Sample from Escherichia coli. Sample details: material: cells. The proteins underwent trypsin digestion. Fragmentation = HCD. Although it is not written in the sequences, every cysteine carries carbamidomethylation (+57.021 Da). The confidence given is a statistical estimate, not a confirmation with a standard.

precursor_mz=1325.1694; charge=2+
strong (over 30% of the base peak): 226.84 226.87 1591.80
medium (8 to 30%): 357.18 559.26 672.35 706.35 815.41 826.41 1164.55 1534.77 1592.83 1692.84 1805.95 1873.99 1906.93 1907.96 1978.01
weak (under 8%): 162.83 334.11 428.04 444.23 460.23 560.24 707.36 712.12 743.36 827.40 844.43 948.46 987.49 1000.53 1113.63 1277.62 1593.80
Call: AMLQDIATLTGGTVISEEIGMELEK, probability 99%
Modified residues: none; Elemental formula: C113H193N27O41S2; Calculated mass: 2648.3289 Da; Precursor error: -1.7 ppm; Share of listed intensity explained: 44%; Bonds covered: 11 of 24; Neutral mass: 2648.324 Da; Stretches of unproven order: A1-Q4, A7-T8, G12-V14, S16-E17, E18-I19, G20-K25
Peak identities: 357.18 = int LQD | 444.23 = b4 | 559.26 = b5 | 672.35 = b6 | 706.35 = y6 | 826.41 = b8-H2O | 827.40 = b8-NH3 | 844.43 = b8 | 948.46 = y8 | 1164.55 = y10 | 1277.62 = y11 | 1534.77 = y14 | 1591.80 = y15 | 1692.84 = y16 | 1805.95 = y17 | 1978.01 = y19